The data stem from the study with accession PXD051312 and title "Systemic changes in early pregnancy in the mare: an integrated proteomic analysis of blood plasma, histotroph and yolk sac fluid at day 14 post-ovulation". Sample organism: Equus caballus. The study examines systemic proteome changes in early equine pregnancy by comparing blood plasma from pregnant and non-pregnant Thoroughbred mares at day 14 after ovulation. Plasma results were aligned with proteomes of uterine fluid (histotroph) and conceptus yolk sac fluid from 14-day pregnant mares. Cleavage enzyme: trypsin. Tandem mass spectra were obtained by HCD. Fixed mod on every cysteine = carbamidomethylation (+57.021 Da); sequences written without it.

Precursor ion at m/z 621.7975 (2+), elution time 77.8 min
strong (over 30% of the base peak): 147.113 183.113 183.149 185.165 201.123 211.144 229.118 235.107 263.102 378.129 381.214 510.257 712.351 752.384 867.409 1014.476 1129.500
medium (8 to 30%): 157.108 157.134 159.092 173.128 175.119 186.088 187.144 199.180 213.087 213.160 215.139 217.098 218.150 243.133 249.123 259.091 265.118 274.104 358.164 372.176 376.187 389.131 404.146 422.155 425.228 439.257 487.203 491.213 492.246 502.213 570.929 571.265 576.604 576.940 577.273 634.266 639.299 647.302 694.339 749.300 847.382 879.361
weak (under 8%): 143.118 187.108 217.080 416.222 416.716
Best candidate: IDFDLEEYAK (0.99)
Modified residues: none
Molecular formula: C57H83N11O20
Monoisotopic mass: 1241.5816 Da
Error: -0.9 ppm
Share of listed intensity explained: 47%
Cleavages seen: 9 of 9
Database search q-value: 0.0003
Neutral mass: 1241.580 Da
Residues the ladder does not order: none
Annotation:
y1 147.113
a2 201.123
y2 218.150
b2 229.118
int DLE 358.164
int LEE 372.176
b3 376.187
int DFD 378.129
y3 381.214
int EEY-H2O 404.146
int EEY 422.155
int DLEE 487.203
b4 491.213
y4-H2O 492.246
y4 510.257
y5 639.299
y6 752.384
y7 867.409
y8 1014.476
y9 1129.500